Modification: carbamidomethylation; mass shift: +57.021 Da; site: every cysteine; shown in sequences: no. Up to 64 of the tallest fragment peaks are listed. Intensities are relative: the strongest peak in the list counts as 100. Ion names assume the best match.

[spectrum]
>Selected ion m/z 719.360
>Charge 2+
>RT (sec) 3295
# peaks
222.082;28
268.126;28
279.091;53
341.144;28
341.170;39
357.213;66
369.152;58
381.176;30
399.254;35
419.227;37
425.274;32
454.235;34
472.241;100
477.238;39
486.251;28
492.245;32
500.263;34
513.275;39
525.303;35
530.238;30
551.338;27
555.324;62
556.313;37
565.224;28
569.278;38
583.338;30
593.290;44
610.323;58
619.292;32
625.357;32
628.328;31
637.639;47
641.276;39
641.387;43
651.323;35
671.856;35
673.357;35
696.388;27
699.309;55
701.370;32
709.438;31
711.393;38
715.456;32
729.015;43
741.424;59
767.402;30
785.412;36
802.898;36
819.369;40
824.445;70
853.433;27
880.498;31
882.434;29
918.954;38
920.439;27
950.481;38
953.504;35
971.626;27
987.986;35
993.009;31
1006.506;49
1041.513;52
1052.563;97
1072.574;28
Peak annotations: 357.213: b4; 472.241: b5 +D; 628.328: b7 +VG; 741.424: b8 +I; 454.235: b5-H2O; 610.323: b7-H2O; 824.445: b9-H2O; 953.504: b10-H2O; 1052.563: b11-H2O
Putative peptide: SVLGDVGITEVFSD 55%

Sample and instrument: Organisms in this study: Homo sapiens and Sus scrofa domesticus. Experimental condition: material: bioengineered gastric mucus (organoid air-liquid interface monolayer); strain: gastric organoid. Proteins were proteolysed with trypsin. The instrument was Bruker Daltonics timsTOF series.